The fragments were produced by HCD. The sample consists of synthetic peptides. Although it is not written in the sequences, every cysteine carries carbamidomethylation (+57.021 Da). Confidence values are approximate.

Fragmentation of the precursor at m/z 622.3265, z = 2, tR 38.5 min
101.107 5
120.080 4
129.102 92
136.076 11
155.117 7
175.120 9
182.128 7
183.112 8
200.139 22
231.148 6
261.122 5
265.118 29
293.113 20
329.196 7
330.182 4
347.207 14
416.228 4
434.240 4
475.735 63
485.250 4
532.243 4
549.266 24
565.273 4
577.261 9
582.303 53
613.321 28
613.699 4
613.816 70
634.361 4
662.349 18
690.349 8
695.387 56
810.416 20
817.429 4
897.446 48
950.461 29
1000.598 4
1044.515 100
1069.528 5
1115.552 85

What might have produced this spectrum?
KAFSDLPYFR (prob. 99%)

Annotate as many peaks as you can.
101.107: a1 | 120.080: immonium F | 136.076: immonium Y | 175.120: y1 | 182.128: b2-18 | 183.112: b2-17 | 200.139: b2 | 261.122: int. PY | 329.196: b3-18 | 330.182: b3-17 | 347.207: b3 | 416.228: b4-18 | 434.240: b4 | 485.250: y3 | 532.243: b5-17 | 549.266: b5 | 565.273: y4-17 | 582.303: y4 | 613.321: prec-18^2+ | 613.816: prec-17^2+ | 662.349: b6 | 695.387: y5 | 810.416: y6 | 897.446: y7 | 1044.515: y8 | 1069.528: b9 | 1115.552: y9

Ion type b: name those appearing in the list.
b2, b3, b4, b5, b6 and b9.

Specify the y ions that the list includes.
y1, y3, y4, y5, y6, y7, y8 and y9.

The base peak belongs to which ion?
The signal at m/z 1044.515 is annotated y8: the last 8 residues (FSDLPYFR), charge 1+.

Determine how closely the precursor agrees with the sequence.
The m/z calculates to 622.3271, so the error is -1.0 ppm.